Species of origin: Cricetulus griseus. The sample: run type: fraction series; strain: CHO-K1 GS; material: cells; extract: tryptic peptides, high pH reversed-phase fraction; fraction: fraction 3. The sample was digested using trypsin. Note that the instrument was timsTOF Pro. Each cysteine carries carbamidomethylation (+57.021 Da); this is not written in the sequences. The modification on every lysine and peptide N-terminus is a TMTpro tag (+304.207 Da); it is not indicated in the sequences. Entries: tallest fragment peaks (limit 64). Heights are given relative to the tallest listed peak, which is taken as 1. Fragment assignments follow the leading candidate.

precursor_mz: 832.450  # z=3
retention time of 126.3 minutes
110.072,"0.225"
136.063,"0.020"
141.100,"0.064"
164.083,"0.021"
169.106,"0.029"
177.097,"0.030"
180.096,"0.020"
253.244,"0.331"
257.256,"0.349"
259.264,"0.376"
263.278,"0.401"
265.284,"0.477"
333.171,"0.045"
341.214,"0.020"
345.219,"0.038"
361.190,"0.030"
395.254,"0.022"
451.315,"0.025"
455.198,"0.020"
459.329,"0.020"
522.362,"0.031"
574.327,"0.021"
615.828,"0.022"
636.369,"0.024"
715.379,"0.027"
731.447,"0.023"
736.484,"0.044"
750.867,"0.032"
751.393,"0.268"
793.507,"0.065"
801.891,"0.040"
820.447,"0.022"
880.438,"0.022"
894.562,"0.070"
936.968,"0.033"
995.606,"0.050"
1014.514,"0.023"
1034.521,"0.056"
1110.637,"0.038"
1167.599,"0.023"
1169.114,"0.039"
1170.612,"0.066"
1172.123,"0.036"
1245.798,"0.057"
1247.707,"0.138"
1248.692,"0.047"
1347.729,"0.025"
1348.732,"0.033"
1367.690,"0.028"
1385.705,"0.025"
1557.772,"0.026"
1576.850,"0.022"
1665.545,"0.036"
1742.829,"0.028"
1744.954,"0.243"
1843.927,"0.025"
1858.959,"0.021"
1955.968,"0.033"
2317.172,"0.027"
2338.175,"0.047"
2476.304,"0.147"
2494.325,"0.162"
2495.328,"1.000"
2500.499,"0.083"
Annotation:
  2495.328 parent
  751.393 b4
  1744.954 y14
  110.072 immonium H
  1247.707 y9
  894.562 y6
  793.507 y5
  1034.521 b7
  995.606 y7
  736.484 y4
  1110.637 y8
  1955.968 b16-H2O
  1348.732 y10
  936.968 b15++
  750.867 b11++
  522.362 y2
  1367.690 b10-H2O
  451.315 y1
  1385.705 b10
  636.369 b3
  880.438 b14++
  1576.850 y12
  615.828 y9-NH3++
Possible sequences:
1. MSLDPADLTHDTTGLTAK (prob. 0.99)
Formula: C95[13C]14H181N23[15N]4O36S
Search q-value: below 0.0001
Neutral mass: 2494.328 Da